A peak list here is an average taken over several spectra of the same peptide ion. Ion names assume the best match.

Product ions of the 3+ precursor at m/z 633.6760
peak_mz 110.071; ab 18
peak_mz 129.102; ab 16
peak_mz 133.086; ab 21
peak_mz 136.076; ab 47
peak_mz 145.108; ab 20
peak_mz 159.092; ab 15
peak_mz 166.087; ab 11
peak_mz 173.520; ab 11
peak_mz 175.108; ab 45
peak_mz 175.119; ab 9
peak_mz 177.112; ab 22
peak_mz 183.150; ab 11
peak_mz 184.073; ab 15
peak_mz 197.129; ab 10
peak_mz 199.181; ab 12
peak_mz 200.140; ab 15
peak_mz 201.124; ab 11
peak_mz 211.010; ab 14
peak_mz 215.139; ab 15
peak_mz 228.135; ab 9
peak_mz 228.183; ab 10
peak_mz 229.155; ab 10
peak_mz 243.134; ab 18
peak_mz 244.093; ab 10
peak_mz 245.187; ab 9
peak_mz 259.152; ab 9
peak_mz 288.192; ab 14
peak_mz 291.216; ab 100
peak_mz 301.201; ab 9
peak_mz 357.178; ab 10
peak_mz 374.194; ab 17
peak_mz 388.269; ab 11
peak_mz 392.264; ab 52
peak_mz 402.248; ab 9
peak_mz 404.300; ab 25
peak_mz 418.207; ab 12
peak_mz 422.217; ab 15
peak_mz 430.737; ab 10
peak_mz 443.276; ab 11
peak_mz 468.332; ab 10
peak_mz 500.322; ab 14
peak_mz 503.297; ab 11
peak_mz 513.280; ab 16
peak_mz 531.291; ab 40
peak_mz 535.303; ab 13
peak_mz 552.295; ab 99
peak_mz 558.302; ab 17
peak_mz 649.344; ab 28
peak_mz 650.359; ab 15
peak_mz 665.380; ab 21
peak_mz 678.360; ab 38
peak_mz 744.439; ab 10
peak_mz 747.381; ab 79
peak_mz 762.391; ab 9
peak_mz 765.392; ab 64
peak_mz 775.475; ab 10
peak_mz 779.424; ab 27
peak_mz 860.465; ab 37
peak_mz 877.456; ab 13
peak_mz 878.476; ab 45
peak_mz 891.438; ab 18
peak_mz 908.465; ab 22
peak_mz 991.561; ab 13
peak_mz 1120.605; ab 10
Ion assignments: y1 at 291.216, y2 at 392.264, y3 at 552.295, y4 at 665.380, y5 at 779.424, y6 at 908.465, b3 at 418.207, b4 at 531.291, b5 at 678.360, b6 at 765.392, b7 at 878.476, b8 at 991.561, b9 at 1120.605, y5-NH3 at 762.391, y6-NH3 at 891.438, b4-H2O at 513.280, b6-H2O at 747.381, b7-H2O at 860.465, a4 at 503.297, a5 at 650.359, internal NI-CO at 200.140, internal SL at 201.124, internal LE-CO at 215.139, internal NI at 228.135, internal LE at 243.134, internal EN at 244.093, internal LEN at 357.178, tag ion at 145.108
Best match: [iTRAQ4plex]-EGSLFSLLENIC[Carbamidomethyl]TK[iTRAQ4plex] 99%
PTMs: an iTRAQ 4-plex tag on the N-terminus, carbamidomethylation on C12 and an iTRAQ 4-plex tag on K14
Bond coverage: 11 of 13

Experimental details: Species of origin: Plasmodium falciparum. MS2 fragmentation method: HCD.